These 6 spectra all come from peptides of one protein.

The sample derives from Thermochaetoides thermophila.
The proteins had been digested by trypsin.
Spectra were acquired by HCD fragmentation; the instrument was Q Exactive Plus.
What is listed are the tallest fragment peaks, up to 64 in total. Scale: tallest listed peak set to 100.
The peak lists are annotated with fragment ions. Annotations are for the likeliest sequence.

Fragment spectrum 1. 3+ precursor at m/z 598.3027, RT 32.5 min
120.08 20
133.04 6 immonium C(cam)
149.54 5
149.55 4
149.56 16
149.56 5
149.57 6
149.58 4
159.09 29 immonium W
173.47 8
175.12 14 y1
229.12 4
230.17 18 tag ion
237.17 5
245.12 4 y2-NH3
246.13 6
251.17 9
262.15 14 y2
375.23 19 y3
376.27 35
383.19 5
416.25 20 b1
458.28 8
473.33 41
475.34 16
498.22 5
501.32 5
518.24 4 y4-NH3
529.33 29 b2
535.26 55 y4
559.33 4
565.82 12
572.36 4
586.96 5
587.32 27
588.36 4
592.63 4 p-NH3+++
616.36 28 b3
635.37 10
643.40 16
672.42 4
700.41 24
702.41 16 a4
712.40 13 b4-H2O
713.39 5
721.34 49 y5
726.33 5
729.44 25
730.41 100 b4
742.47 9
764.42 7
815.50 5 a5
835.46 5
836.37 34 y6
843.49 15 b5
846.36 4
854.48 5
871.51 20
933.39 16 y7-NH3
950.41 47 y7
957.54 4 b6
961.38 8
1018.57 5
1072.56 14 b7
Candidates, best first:
* (tmt)-WLSNINDWC(cam)ISR (99%)
Probably co-isolated: (tmt)-AGLTAVEFWDPK(tmt), charge 3, m/z 598.01; its peaks: y1 at 376.27, y2 at 473.33, b4 at 572.36, b5 at 643.40, b6 at 742.47, b7 at 871.51, b8 at 1018.57

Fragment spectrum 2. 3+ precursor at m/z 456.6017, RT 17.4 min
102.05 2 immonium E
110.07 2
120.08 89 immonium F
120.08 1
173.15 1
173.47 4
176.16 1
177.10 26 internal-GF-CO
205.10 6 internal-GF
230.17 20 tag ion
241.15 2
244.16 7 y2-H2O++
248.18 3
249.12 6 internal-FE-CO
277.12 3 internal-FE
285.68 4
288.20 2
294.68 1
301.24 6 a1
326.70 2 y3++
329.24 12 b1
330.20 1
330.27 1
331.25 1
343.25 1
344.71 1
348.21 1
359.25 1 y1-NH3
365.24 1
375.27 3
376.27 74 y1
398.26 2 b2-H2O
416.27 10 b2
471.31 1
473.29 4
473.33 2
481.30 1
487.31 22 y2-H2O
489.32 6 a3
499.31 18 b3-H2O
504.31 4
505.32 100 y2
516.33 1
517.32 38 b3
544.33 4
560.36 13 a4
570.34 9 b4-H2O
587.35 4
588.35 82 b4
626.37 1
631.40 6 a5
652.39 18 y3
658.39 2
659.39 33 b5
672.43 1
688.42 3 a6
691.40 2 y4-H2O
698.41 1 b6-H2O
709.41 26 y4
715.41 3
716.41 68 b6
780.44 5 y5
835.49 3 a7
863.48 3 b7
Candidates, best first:
* (tmt)-VSTAAGFEK(tmt) (99%)

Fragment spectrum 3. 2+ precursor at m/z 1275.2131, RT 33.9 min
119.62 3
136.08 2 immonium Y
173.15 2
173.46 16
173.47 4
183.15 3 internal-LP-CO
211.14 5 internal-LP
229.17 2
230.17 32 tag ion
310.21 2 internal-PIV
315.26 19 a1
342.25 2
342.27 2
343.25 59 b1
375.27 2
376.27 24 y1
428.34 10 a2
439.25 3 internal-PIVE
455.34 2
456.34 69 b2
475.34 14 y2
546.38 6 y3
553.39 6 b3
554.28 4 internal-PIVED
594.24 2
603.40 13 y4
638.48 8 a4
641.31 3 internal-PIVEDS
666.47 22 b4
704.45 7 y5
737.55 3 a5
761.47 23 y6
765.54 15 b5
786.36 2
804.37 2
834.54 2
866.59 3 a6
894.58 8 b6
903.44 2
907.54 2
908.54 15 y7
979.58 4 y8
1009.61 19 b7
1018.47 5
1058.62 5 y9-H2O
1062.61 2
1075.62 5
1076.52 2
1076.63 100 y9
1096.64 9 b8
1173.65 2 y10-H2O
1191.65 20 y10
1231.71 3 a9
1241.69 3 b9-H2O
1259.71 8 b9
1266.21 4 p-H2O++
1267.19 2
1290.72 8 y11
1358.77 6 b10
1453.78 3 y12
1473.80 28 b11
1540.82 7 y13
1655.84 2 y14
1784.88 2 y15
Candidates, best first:
* (tmt)-LLPIVEDSYVDPAFGTGAVK(tmt) (99%)

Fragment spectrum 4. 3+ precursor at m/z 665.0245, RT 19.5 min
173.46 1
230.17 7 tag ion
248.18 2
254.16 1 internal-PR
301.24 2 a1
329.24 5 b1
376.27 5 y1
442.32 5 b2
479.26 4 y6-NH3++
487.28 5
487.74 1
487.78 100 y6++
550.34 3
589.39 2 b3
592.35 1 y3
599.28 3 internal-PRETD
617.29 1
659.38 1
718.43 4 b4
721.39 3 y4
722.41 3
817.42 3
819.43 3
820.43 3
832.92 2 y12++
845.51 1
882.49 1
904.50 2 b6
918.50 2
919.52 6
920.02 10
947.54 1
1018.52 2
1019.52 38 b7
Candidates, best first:
* (tmt)-VIFEGEDPRETDK(tmt) (99%)

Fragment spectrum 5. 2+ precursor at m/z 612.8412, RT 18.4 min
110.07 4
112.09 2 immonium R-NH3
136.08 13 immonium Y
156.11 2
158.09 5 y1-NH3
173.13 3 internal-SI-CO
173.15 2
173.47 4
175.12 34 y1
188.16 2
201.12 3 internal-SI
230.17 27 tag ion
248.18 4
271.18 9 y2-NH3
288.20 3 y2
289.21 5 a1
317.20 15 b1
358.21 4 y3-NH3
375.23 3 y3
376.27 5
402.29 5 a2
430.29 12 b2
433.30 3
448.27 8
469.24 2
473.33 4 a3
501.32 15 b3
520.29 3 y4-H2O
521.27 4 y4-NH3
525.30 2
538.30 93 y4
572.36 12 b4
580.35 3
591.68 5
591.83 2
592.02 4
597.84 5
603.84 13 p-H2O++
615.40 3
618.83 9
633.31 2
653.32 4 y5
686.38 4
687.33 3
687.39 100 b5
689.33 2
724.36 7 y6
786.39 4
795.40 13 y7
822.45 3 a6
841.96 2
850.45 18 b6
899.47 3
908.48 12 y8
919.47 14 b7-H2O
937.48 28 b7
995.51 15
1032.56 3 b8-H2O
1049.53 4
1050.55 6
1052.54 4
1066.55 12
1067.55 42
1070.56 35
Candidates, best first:
* (tmt)-SLAADYSIR (99%)

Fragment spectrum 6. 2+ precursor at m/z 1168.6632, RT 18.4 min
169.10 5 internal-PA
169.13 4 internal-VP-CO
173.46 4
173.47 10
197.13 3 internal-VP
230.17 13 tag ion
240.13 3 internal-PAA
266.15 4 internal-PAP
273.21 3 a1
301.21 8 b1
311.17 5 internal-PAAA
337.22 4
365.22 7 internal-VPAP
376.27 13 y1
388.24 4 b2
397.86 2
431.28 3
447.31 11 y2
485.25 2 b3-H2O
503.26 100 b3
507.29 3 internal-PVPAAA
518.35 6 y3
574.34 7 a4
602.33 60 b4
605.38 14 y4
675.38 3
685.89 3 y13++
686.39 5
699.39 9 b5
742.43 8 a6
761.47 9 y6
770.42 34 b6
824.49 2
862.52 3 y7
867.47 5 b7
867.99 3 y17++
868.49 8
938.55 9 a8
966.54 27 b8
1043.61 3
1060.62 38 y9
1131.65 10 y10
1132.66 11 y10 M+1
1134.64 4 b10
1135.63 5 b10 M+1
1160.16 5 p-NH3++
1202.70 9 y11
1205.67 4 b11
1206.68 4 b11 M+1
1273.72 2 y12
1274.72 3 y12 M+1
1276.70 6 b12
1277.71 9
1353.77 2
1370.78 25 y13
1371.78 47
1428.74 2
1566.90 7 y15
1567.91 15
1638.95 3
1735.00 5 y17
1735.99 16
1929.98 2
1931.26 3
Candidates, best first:
* (tmt)-ASDVPAPVPAAAPTTGVSAAK(tmt) (99%)

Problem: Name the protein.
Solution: Valine--tRNA ligase, mitochondrial (CTHT_0011860, G0S102, Chaetomium thermophilum).

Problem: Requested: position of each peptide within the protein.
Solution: ASDVPAPVPAAAPTTGVSAAK (2-22), LLPIVEDSYVDPAFGTGAVK (340-359), WLSNINDWCISR (481-492), VIFEGEDPRETDK (505-517), SLAADYSIR (883-891), VSTAAGFEK (900-908).

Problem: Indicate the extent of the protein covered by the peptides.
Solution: 84 of its 1037 residues (8%).